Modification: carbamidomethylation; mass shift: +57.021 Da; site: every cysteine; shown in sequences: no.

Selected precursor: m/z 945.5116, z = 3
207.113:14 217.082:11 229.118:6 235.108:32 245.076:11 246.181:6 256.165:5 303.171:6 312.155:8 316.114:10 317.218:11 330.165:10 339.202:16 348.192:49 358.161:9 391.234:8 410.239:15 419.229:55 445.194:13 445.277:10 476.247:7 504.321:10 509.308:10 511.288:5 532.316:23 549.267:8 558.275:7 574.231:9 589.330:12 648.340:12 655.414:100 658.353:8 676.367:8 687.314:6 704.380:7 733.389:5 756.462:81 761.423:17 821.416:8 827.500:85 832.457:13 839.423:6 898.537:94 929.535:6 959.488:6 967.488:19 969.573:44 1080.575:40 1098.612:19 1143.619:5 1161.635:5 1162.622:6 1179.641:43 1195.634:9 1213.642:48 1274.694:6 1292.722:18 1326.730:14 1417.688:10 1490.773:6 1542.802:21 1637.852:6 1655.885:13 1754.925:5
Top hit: AYIALGSYQLVISEIDEAAATPLQAVK
Reliability: 99%
Mods: none; Chemical formula: C129H208N30O41; Theoretical neutral mass: 2833.5113 Da; Matched intensity: 87%; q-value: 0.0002; Organism: Arabidopsis thaliana; Order taken from the database: A1-Y2, S13-E14, P22-L23, V26-K27
Assigned peaks:
a2	207.113
internal SE	217.082
internal ID	229.118
b2	235.108
internal DE	245.076
y2	246.181
internal ISE-H2O	312.155
internal DEA	316.114
y3	317.218
internal ISE	330.165
internal PLQ	339.202
b3	348.192
internal EID	358.161
a4	391.234
internal PLQA	410.239
b4	419.229
internal SEID	445.194
y4	445.277
a5	504.321
internal PLQAV	509.308
b5	532.316
b6	589.330
y6	655.414
b7-H2O	658.353
b7	676.367
y7	756.462
b8-H2O	821.416
y8	827.500
b8	839.423
y9	898.537
b9	967.488
y10	969.573
b10	1080.575
y11	1098.612
b11-H2O	1161.635
b11-NH3	1162.622
b11	1179.641
y12-H2O	1195.634
y12	1213.642
b12	1292.722
y13	1326.730
y15	1542.802
y16	1655.885

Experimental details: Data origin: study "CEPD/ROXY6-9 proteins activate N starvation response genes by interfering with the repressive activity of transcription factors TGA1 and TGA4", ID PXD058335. In terms of species, the sample is from Arabidopsis thaliana. Conditions of this sample: strain: Col-0; material: root; treatment: biotin 150 µM, 1 h; extract: streptavidin pull-down of biotinylated proteins. Proteolysis: trypsin. MS instrument: Q Exactive HF. Peaks come from MaxQuant's processed lists, in which most multiply charged fragments are given as 1+.